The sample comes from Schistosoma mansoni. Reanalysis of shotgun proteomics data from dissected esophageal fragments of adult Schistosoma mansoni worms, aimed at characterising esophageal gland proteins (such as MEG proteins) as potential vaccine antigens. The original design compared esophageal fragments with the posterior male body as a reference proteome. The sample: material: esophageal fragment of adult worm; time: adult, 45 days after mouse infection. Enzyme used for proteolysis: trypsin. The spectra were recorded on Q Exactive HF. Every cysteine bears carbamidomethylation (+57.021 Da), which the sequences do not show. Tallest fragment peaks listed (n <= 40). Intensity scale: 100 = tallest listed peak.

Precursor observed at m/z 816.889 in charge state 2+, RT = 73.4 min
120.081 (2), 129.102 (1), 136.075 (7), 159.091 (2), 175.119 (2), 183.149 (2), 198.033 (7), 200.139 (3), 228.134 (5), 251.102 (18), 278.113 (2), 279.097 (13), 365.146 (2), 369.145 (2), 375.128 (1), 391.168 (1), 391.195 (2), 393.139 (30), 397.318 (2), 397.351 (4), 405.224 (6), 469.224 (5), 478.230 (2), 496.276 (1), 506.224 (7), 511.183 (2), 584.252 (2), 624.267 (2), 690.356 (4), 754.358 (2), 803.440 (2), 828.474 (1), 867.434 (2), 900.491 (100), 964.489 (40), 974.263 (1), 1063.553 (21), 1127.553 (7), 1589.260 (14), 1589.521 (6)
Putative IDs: {"DYNLYPIAVDFM[+15.9949]R": "secure, 99%"}
Precursor neutral mass: 1631.763 Da
Order not shown by the fragments: D1-Y2, A8-V9, F11-M12
Interpreted peaks:
120.081 2 imm. F
129.102 1 ?
136.075 7 imm. Y
159.091 2 ?
175.119 2 y(1)
183.149 2 ?
198.033 7 ?
200.139 3 internal-NL-CO
228.134 5 internal-NL
251.102 18 a(2)
278.113 2 internal-YN
279.097 13 b(2)
365.146 2 a(3)
369.145 2 ?
375.128 1 b(3)-H2O
391.168 1 ?
391.195 2 internal-YNL
393.139 30 b(3)
397.318 2 ?
397.351 4 ?
405.224 6 y(3)-CH4SO
469.224 5 y(3)
478.230 2 a(4)
496.276 1 internal-PIAVD
506.224 7 b(4)
511.183 2 ?
584.252 2 y(4)
624.267 2 ?
690.356 4 y(6)-CH4SO
754.358 2 y(6)
803.440 2 y(7)-CH4SO
828.474 1 ?
867.434 2 y(7)
900.491 100 y(8)-CH4SO
964.489 40 y(8)
974.263 1 ?
1063.553 21 y(9)-CH4SO
1127.553 7 y(9)
1589.260 14 ?
1589.521 6 ?